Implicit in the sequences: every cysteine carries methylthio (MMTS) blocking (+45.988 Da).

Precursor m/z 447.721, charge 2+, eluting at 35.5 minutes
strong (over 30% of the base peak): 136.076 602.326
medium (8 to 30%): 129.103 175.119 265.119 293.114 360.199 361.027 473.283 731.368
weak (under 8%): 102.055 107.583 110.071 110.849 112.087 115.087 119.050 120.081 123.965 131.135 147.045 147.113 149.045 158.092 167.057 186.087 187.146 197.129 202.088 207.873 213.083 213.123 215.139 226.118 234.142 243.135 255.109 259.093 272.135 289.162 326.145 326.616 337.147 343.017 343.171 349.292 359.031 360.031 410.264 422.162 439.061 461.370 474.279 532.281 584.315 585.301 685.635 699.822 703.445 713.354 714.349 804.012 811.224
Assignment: YQ[Deamidated]ELANR (99%)
Modifications: deamidation on Q2
Elemental formula: C38H59N11O14
Matched intensity: 72%
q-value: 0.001
Measured neutral mass: 893.427 Da
Residues the ladder does not order: none
Assignments: 175.119 = y1 +R | 289.162 = y2 +N | 360.199 = y3 +A | 473.283 = y4 +L | 602.326 = y5 +E | 731.368 = y6 +Q[Deamidated] | 293.114 = b2 +YQ[Deamidated] | 158.092 = y1-NH3 | 272.135 = y2-NH3 | 343.171 = y3-NH3 | 584.315 = y5-H2O | 585.301 = y5-NH3 | 713.354 = y6-H2O | 714.349 = y6-NH3 | 265.119 = a2 | 186.087 = internal-AN | 215.139 = internal-EL-CO | 243.135 = internal-EL | 259.093 = internal-Q[Deamidated]E | 102.055 = immonium E | 112.087 = immonium R-NH3 | 136.076 = immonium Y

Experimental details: Sample: Arabidopsis thaliana. Experimental condition: treatment: sulfur sufficient. Proteins were cut into peptides with trypsin. Data were collected with HCD fragmentation on LTQ Orbitrap Velos.